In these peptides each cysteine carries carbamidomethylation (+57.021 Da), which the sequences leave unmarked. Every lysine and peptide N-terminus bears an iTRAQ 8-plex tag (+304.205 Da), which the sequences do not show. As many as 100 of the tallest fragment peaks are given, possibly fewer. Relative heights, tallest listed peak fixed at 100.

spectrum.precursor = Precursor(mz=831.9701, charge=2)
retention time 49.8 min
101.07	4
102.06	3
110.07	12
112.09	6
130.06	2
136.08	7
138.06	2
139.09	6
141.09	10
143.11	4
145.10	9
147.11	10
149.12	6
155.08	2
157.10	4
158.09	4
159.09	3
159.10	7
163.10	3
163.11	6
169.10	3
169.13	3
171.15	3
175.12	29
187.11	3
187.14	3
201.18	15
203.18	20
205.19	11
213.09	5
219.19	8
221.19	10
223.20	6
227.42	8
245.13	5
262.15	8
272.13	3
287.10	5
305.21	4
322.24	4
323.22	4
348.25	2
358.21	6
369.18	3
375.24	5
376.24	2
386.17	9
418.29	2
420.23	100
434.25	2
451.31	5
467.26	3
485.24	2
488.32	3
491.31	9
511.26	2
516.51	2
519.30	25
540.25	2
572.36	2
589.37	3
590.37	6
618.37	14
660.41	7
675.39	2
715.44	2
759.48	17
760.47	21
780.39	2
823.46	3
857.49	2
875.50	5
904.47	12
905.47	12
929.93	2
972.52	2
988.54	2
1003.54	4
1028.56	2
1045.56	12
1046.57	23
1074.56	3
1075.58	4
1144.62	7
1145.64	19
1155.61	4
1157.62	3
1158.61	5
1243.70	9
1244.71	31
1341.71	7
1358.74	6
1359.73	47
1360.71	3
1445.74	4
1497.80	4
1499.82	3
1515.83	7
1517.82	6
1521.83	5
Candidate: DVVGNDVATILSR - 0.99
Elemental formula: C64[13C]7H123N20[15N]O24; Theoretical neutral mass: 1661.9255 Da; Share of listed intensity explained: 44%; Bonds covered: 11 of 12; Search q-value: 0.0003; Residues the ladder does not order: N5-D6
Peak identities:
| m/z | ion |
|---|---|
| 112.09 | immonium R-NH3 |
| 158.09 | y1-NH3 |
| 175.12 | y1 |
| 245.13 | y2-NH3 |
| 262.15 | y2 |
| 287.10 | int(GND) |
| 358.21 | y3-NH3 |
| 375.24 | y3 |
| 386.17 | int(VGND) |
| 420.23 | b1 |
| 488.32 | y4 |
| 491.31 | a2 |
| 519.30 | b2 |
| 589.37 | y5 |
| 590.37 | a3 |
| 618.37 | b3 |
| 660.41 | y6 |
| 675.39 | b4 |
| 759.48 | y7 |
| 823.46 | precursor-NH3++ |
| 857.49 | y8-NH3 |
| 904.47 | b6 |
| 988.54 | y9 |
| 1003.54 | b7 |
| 1045.56 | y10 |
| 1046.57 | a8 |
| 1074.56 | b8 |
| 1144.62 | y11 |
| 1157.62 | b9-H2O |
| 1158.61 | b9-NH3 |
| 1243.70 | y12 |

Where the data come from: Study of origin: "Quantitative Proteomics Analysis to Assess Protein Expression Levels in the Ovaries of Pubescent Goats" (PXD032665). The analysed material came from Capra hircus. Sample conditions: strain: Anhui white goat; material: ovary; itraq mix: prepubertal and pubertal ovaries. The protease used was trypsin. Recorded on Q Exactive HF.